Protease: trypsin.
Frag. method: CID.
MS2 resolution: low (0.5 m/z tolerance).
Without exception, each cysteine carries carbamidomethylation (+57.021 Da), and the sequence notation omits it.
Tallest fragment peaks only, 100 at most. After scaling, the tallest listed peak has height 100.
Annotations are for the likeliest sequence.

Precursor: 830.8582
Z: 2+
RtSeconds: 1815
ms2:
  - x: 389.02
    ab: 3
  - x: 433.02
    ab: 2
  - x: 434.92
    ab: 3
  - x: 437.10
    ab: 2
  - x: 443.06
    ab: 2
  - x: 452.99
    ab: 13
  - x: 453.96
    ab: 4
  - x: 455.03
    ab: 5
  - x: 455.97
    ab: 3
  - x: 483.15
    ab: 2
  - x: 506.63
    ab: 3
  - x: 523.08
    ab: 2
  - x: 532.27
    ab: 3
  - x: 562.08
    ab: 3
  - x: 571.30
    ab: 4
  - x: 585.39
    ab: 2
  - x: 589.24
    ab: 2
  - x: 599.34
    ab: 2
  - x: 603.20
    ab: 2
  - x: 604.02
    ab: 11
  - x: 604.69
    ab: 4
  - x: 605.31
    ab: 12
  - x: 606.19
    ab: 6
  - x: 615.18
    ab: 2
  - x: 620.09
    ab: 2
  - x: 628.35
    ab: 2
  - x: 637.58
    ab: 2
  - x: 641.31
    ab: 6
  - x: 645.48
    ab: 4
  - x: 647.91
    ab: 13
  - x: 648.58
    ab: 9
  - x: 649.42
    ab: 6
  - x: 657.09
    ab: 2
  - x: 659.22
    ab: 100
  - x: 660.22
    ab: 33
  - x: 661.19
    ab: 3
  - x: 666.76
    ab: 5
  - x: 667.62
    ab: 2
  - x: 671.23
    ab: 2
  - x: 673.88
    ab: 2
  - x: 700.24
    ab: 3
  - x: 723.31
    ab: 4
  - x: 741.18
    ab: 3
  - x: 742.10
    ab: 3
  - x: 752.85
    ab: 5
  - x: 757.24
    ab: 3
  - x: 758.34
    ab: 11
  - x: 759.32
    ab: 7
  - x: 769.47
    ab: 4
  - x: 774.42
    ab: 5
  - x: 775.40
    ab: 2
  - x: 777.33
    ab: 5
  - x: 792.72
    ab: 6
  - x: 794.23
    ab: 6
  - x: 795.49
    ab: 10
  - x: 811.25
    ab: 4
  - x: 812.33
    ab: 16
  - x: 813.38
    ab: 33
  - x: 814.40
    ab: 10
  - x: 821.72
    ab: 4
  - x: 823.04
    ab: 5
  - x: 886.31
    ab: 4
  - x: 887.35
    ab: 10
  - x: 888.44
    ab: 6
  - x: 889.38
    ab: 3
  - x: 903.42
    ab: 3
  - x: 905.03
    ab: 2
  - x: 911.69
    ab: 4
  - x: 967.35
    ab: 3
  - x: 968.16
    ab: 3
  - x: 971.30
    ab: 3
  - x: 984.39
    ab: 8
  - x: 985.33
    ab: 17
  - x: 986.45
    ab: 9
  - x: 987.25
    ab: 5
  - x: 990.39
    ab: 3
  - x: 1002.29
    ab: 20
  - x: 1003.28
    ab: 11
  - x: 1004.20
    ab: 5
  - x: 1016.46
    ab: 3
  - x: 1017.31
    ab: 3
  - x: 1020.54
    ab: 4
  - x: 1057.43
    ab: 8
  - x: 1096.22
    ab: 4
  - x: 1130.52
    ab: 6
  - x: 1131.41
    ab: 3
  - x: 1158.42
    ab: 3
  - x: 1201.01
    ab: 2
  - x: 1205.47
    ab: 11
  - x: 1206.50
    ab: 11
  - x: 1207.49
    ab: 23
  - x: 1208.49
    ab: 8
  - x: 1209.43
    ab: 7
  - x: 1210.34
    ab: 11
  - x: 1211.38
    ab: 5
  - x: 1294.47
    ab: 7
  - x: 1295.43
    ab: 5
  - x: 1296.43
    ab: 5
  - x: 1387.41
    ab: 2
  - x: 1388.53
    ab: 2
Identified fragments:
433.02	y3
562.08	y4
659.22	y5
758.34	y6
887.35	y7
1016.46	y8
1130.52	y9
389.02	b3
903.42	b8
1002.29	b9
757.24	b7-NH3
886.31	b8-NH3
984.39	b9-H2O
985.33	b9-NH3
1210.34	b11-H2O
660.22	y5+i
759.32	y6+i
888.44	y7+i
986.45	b9-NH3+i
1003.28	b9+i
1131.41	y9+i
What it could be:
* LCDAANEEVPEEER - very high
Elemental formula: C66H105N19O29S | Bond coverage: 8 of 13 | Residues whose order the peaks leave open: L1-D3, E12-R14